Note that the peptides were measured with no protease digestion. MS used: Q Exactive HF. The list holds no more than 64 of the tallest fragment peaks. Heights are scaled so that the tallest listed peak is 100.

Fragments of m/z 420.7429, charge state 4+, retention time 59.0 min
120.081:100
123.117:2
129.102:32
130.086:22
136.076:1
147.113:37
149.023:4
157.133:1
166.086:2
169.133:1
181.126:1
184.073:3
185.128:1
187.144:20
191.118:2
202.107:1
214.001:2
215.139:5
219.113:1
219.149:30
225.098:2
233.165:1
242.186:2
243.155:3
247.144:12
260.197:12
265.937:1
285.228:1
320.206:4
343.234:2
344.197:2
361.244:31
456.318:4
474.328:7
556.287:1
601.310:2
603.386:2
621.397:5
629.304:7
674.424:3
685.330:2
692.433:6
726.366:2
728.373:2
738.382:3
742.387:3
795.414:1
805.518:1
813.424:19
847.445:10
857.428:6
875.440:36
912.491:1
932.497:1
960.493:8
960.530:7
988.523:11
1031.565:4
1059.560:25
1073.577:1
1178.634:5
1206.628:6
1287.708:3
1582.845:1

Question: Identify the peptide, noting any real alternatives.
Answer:
* FVKEFSHIAFLTIK (secure, 99%)

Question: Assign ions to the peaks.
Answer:
120.081: F immonium
129.102: y1-H2O
130.086: y1-NH3
147.113: y1
157.133: internal IA-CO
181.126: y3^2
185.128: internal IA
187.144: internal LT-CO
191.118: internal AF-CO
215.139: internal LT
219.113: internal AF
219.149: a2
225.098: internal SH
242.186: y2-H2O
247.144: b2
260.197: y2
343.234: y3-H2O
361.244: y3
456.318: y4-H2O
474.328: y4
603.386: y5-H2O
621.397: y5
674.424: y6-H2O
692.433: y6
738.382: b6
805.518: y7
847.445: a7
857.428: b7-H2O
875.440: b7
960.530: a8
988.523: b8
1031.565: a9
1059.560: b9
1178.634: a10
1206.628: b10
1287.708: y11-H2O